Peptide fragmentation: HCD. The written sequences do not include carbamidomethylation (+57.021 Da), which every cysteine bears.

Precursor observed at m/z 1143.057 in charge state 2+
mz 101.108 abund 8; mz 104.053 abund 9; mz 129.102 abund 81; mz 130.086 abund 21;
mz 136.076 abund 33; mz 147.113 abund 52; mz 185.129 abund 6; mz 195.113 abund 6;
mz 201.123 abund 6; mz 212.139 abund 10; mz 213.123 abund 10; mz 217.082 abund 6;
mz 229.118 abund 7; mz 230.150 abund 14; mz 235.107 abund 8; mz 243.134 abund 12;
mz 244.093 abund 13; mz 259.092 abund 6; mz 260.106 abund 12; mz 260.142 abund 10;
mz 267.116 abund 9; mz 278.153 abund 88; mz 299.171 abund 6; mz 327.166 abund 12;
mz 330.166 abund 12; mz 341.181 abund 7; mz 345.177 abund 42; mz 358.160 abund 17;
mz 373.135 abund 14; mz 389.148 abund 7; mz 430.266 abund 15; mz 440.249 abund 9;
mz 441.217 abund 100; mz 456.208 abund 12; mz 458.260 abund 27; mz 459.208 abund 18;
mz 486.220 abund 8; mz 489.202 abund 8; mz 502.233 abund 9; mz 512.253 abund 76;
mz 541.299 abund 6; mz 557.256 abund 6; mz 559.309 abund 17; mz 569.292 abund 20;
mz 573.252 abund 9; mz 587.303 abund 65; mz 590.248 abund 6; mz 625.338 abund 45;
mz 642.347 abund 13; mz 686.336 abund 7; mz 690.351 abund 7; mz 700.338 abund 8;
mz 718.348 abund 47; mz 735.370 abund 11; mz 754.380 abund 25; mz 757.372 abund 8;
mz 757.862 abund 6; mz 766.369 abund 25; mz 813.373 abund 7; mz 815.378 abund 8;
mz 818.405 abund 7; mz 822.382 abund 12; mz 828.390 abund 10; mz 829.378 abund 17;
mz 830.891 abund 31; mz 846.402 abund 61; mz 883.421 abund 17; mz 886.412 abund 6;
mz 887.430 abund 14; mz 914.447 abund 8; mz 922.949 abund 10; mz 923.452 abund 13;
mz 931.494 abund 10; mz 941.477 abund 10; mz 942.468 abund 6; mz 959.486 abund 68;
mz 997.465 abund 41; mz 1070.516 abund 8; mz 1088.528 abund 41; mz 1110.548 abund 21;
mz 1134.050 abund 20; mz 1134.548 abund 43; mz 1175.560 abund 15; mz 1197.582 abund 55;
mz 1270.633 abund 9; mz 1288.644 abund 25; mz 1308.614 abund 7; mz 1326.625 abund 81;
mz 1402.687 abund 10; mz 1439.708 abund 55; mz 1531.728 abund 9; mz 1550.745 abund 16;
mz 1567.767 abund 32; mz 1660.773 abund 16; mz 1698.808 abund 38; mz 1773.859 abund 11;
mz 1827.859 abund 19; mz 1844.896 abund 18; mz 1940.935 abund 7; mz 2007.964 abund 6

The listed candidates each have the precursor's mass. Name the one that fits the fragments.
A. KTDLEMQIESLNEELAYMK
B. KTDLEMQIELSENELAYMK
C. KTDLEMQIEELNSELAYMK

A = KTDLEMQIESLNEELAYMK. Matching the b and y ions to the spectrum gives 36 for A, 32 for B and 30 for C.

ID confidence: 99%
Matched peaks:
y1	147.11
y2	278.15
y3	441.22
y4	512.25
y5	625.34
y6	754.38
y7	883.42
y8	997.47
y9	1110.55
y10	1197.58
y11	1326.63
y12	1439.71
y13	1567.77
y14	1698.81
y15	1827.86
y16	1940.94
b2	230.15
b3	345.18
b4	458.26
b5	587.30
b6	718.35
b7	846.40
b8	959.49
b9	1088.53
b10	1175.56
b11	1288.64
b12	1402.69
b13	1531.73
b13++	766.37
b14	1660.77
b14++	830.89
b15	1773.86
b15++	887.43
b16	1844.90
b16++	922.95
b17	2007.96
y1-H2O	129.10
y1-NH3	130.09
y2-H2O	260.14
y11-H2O	1308.61
y13-NH3	1550.75
b2-H2O	212.14
b2-NH3	213.12
b3-H2O	327.17
b4-H2O	440.25
b5-H2O	569.29
b6-H2O	700.34
b7-H2O	828.39
b7-NH3	829.38
b8-H2O	941.48
b8-NH3	942.47
b9-H2O	1070.52
b11-H2O	1270.63
b13-NH3++	757.86
b14-NH3++	822.38
a1	101.11
a4	430.27
a5	559.31
a6	690.35
a7	818.41
a8	931.49
p-H2O++	1134.05
p-NH3++	1134.55
int LA	185.13
int SL	201.12
int TD	217.08
int DL	229.12
int AY	235.11
int LE	243.13
int NE	244.09
int EE	259.09
int MQ	260.11
int TDL	330.17
int DLE	358.16
int NEE	373.14
int EMQ	389.15
int TDLE	459.21
int LNEE	486.22
int DLEM	489.20
int LEMQ	502.23
imm(M)	104.05
imm(Y)	136.08
b16++ isotope	923.45